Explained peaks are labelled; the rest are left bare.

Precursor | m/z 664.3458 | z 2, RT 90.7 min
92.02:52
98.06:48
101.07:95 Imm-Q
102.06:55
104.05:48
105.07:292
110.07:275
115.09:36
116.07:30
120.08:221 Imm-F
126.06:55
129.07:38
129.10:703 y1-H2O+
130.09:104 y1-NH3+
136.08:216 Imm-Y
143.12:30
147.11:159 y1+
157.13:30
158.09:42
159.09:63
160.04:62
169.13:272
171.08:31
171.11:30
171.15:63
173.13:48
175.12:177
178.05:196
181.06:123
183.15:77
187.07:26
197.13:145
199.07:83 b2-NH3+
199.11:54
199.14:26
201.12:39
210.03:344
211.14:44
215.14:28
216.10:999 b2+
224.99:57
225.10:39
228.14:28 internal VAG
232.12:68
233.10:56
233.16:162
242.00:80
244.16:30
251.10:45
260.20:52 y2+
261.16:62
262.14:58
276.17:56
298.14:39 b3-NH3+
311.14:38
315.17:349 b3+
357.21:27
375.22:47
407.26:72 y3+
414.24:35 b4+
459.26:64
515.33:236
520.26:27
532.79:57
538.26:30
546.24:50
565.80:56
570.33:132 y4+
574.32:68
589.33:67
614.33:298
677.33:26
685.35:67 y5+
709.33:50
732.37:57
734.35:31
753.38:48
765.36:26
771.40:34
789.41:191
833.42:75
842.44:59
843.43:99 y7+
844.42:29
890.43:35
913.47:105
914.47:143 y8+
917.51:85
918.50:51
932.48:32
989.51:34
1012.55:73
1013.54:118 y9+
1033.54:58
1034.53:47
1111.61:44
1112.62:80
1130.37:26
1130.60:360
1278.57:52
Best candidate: SQVVAGTN[Deamidated]YFIK
How sure: 98%
Mods: deamidation on N8; Calculated mass: 1326.6820 Da; Explained intensity: 37%; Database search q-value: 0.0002; Neutral mass: 1326.677 Da; Order not shown by the fragments: S1-Q2, G6-T7

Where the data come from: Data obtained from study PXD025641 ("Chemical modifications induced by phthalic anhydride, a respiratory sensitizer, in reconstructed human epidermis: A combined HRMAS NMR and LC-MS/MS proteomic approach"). Material from Homo sapiens was analysed. Recorded for this sample: material: reconstructed human epidermis; treatment: phthalic anhydride (13C). The protease here was trypsin. Mass spectrometer used: Q Exactive HF.